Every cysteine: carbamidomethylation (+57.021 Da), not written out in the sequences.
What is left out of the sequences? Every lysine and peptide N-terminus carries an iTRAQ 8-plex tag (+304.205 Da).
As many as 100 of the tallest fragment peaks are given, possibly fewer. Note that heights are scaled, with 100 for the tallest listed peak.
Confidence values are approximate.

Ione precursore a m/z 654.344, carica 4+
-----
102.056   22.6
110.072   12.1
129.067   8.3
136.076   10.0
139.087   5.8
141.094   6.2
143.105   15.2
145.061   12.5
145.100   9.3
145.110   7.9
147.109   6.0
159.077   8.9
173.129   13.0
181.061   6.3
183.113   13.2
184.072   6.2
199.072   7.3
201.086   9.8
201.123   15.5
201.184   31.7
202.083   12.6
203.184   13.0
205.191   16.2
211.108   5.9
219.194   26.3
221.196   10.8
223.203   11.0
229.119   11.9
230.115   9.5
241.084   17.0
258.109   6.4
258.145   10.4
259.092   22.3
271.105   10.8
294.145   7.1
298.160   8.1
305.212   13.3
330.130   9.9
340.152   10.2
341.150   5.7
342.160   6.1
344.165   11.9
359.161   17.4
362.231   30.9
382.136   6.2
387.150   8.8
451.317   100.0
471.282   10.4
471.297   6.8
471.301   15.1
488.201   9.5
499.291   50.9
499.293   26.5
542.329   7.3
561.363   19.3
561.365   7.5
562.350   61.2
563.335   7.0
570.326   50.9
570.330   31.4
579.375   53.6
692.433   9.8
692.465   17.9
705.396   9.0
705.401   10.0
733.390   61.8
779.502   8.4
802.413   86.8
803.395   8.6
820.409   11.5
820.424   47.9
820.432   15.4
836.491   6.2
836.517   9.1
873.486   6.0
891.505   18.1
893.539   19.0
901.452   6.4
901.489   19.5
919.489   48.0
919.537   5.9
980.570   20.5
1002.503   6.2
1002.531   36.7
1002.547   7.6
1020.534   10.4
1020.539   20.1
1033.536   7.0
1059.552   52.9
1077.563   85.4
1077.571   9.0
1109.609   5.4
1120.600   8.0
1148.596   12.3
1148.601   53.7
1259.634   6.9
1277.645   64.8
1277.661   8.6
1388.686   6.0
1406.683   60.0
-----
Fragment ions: y1 451.317, b5-H2O 802.413, b8 1077.563, b10 1277.645, b4 733.390, y2-NH3 562.350, b11 1406.683, b9 1148.601, y2 579.375, b8-H2O 1059.552, b6 919.489, b5 820.424, b7-H2O 1002.531, b3 570.330, b1 362.231, b2 499.293, E immonium 102.056, int. EE 259.092, y7 980.570, b7 1020.539, b6-H2O 901.489, y6 893.539, y3 692.465, int. EE-H2O 241.084, int. VT 201.123, whole tag 305.212, int. VT-H2O 183.113, int. VT-CO 173.129, int. SGG 202.083, int. SG 145.061, H immonium 110.072, int. EV 229.119, int. VTG 258.145, Y immonium 136.076, int. AEE 330.130, int. AE 201.086, int. TGA 230.115, y5 836.517, a4 705.396, int. TG 159.077, int. GAEE 387.150, y4 779.502, int. GA 129.067, a9 1120.600, y2-H2O 561.365, a3 542.329, b10-H2O 1259.634, a2 471.297, int. GAE 258.109, int. SGG-H2O 184.072, b11-H2O 1388.686, int. EV-H2O 211.108, y8 1109.609
Potential peptides: {"GHAYSVTGAEEVESGGSLQK": 0.99}
Mods: only the fixed ones | Molecular formula: C98[13C]14H180N30[15N]2O39 | Monoisotopic mass: 2613.3496 Da | Intensity explained: 70% | Bonds covered: 19 of 19 | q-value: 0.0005 | Protein: Calpain-2 catalytic subunit (CAPN2, A0ABI7WJN4)

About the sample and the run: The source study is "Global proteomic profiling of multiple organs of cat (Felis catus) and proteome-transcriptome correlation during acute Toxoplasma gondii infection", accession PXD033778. Source species: Felis catus. Sample conditions: time: 7 days post-infection. Proteolysis: trypsin. The instrument was TripleTOF 5600.